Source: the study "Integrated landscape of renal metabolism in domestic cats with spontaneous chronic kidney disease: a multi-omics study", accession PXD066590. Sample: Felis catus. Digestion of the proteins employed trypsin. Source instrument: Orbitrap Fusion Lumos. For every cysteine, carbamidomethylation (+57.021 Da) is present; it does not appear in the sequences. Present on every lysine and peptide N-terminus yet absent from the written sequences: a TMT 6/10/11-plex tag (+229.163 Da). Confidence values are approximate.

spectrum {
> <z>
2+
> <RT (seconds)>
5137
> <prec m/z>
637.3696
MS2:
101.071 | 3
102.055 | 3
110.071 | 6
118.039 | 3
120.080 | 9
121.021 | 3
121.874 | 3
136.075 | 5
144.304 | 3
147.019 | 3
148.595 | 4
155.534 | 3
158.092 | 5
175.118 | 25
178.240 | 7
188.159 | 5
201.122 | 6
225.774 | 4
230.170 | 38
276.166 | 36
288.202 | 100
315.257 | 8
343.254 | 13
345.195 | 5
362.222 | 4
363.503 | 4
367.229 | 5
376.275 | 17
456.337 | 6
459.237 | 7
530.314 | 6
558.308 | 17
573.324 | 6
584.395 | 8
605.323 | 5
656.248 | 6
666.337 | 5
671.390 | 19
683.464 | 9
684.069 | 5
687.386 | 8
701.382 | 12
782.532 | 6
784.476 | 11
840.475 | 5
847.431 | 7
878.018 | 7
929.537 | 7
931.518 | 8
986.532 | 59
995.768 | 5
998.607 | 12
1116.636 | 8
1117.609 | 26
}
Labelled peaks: y(1) +R = 175.118, y(2) +I = 288.202, y(8) = 929.537, b(1) +D = 345.195, b(2) +N = 459.237, b(3) +V = 558.308, b(4) +I = 671.390, b(5) +L = 784.476, b(7) +SD = 986.532, y(1)-NH3 = 158.092, a(3) = 530.314, internal LS = 201.122, cleaved tag = 230.170
Likeliest peptide: DNVILSDIR
Match confidence: 99%
PTMs: only the fixed ones
Precursor mass error: +0.5 ppm
Explained intensity: 50%
Bond coverage: 7 of 8